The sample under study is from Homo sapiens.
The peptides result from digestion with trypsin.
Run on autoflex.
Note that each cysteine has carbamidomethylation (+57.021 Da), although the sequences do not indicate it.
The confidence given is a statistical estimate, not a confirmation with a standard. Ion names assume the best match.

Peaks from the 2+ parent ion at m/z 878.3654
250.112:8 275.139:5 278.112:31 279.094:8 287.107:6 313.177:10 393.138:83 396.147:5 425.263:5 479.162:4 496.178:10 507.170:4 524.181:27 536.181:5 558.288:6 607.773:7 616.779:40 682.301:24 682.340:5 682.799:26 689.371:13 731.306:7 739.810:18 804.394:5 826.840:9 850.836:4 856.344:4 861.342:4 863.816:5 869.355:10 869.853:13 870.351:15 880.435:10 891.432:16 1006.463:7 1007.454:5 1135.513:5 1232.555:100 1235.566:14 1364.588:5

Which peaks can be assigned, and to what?
278.112 = b(2) | 393.138 = b(3) | 425.263 = y(3) | 524.181 = b(4) | 607.773 = y(10)-H2O(2+) | 616.779 = y(10)(2+) | 682.301 = y(11)(2+) | 682.799 = y(11)(2+) isotope | 689.371 = y(5) | 731.306 = y(12)-NH3(2+) | 739.810 = y(12)(2+) | 804.394 = y(6) | 869.355 = p-H2O(2+) | 869.853 = p-NH3(2+) | 870.351 = p-NH3(2+) isotope | 891.432 = y(7) | 1006.463 = y(8) | 1135.513 = y(9) | 1232.555 = y(10)

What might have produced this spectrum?
NYDMPEDSDTYLHR
Match probability: 0.99

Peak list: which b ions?
b2, b3 and b4.